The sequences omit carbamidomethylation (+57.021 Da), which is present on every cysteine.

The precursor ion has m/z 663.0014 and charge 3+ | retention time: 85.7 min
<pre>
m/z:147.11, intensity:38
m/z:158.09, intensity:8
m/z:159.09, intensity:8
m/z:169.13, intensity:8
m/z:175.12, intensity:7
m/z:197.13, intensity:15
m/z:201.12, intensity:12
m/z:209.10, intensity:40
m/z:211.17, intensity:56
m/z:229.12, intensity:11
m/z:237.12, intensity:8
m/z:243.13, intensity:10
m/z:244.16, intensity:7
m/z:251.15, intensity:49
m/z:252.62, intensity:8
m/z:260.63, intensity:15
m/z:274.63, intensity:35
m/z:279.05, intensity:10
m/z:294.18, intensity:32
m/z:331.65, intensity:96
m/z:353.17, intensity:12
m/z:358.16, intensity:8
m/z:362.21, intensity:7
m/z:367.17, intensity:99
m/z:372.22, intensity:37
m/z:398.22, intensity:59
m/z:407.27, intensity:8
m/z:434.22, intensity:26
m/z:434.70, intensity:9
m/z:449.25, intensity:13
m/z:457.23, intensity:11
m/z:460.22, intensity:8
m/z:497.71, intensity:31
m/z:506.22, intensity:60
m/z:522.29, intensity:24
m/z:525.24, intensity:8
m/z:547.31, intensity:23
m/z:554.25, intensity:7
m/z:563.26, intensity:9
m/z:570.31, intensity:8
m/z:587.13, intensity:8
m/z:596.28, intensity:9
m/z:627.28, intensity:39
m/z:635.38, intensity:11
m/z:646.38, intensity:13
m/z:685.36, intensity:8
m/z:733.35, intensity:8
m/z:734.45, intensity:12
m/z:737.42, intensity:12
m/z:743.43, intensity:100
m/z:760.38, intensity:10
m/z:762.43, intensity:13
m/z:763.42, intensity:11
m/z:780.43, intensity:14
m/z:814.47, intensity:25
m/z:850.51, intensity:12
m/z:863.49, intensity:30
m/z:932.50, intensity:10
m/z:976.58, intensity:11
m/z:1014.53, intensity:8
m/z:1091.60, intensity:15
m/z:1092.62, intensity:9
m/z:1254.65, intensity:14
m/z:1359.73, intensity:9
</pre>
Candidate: HATTHNAYDLEVIDIFK (secure, 99%)
Mods: none
Molecular formula: C90H135N23O28
Explained intensity: 48%
Bond coverage: 13 of 16
From protein: Poly [ADP-ribose] polymerase 1 (PARP1, P09874)
Taxon: Homo sapiens
Residues the ladder does not order: H1-A2, T3-H5
Explained peaks: y1 (147.11), internal DL-CO (201.12), b2 (209.10), internal DL (229.12), internal LE (243.13), b5++ (274.63), y2 (294.18), b6++ (331.65), b7-H2O++ (358.16), b7++ (367.17), y3 (407.27), b9-NH3++ (497.71), b9++ (506.22), y4 (522.29), b10-NH3++ (554.25), b11++ (627.28), y5 (635.38), b7 (733.35), y6 (734.45), y7 (863.49), y8 (976.58), y9 (1091.60), y10 (1254.65)

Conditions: The specimen is from Homo sapiens. Experimental condition: method: label-free. Fragmentation technique: HCD.